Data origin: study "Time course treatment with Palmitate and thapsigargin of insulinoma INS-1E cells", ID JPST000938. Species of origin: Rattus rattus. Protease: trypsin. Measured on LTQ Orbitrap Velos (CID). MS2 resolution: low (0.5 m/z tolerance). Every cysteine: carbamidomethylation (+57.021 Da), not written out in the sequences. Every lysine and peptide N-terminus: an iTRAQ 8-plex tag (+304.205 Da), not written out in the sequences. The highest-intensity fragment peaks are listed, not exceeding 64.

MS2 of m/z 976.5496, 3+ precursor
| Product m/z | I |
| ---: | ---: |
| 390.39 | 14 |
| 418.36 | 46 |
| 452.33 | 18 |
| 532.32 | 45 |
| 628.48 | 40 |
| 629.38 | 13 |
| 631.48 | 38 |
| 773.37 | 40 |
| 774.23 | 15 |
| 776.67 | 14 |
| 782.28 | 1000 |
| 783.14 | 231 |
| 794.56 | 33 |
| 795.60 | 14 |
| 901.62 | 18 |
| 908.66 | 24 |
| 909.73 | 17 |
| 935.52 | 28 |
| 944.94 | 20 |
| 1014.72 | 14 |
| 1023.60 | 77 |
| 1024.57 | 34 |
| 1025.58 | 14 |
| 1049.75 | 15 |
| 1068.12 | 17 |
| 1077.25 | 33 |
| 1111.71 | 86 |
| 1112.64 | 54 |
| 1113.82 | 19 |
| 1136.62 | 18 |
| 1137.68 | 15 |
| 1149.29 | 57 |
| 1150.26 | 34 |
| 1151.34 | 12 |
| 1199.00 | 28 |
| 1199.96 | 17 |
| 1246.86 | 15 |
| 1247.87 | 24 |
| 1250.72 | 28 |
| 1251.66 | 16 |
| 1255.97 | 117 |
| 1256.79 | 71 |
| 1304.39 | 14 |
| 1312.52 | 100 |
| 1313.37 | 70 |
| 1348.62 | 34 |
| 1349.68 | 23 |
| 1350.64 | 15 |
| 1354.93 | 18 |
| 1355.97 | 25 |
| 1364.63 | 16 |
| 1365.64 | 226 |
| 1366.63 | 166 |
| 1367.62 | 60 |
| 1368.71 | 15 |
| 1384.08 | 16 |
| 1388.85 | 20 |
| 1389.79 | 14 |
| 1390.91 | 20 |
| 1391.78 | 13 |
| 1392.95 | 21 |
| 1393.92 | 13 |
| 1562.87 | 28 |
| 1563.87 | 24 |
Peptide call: INVYNDLNDPVVRPLGSENLLLR (99%)
PTMs: only the fixed ones; Chemical formula: C123[13C]7H215N36[15N]O39; Calculated mass: 2926.6183 Da; Precursor error: +3.0 ppm; Bond coverage: 10 of 22; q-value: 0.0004
Fragment matches: y5 628.48; y10 1111.71; y14 1562.87; y14++ 782.28; y20++ 1149.29; y22++ 1255.97; b1 418.36; b2 532.32; b3 631.48; b4 794.56; b5 908.66; b6 1023.60; b8 1250.72; b9 1365.64; b9-NH3 1348.62; b17-H2O++ 1077.25; b21-NH3++ 1312.52; y5 M+1 629.38; b4 M+1 795.60; b5 M+1 909.73; b6 M+1 1024.57; y10 M+1 1112.64; b8 M+1 1251.66; b9-NH3 M+1 1349.68; b9 M+1 1366.63; y14 M+1 1563.87